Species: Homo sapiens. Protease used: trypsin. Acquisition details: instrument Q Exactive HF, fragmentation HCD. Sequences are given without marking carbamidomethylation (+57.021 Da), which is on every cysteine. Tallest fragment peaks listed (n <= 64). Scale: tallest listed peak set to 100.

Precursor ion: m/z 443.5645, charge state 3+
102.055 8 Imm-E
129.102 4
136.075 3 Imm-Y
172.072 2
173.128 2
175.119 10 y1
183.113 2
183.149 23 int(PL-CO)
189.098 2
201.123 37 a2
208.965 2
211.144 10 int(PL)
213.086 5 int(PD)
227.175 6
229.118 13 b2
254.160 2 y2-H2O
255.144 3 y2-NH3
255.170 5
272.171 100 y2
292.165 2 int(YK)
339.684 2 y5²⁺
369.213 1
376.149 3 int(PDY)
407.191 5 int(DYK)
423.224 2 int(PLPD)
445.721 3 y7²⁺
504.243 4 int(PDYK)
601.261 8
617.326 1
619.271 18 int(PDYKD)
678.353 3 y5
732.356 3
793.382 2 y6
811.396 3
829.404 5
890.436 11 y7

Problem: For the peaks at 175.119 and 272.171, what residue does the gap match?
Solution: Peak-to-peak difference 97.052; matches proline (P), residue mass 97.053.

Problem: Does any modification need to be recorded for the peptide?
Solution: No, none to report.

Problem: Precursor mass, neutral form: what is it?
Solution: Computed: 1327.672 Da. Method: (m/z − 1.00728) × 3.

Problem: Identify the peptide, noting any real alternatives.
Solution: VEPLPDYKDPR (0.99)

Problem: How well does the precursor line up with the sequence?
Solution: The calculated m/z is 443.5663, so the error is -4.2 ppm.

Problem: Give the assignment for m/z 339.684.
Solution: m/z 339.684, ion y5²⁺, the last 5 residues (YKDPR), charge 2+.

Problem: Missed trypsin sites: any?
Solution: Count: 1. Location: after K8.

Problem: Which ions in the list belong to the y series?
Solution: y1, y2, y5, y6 and y7.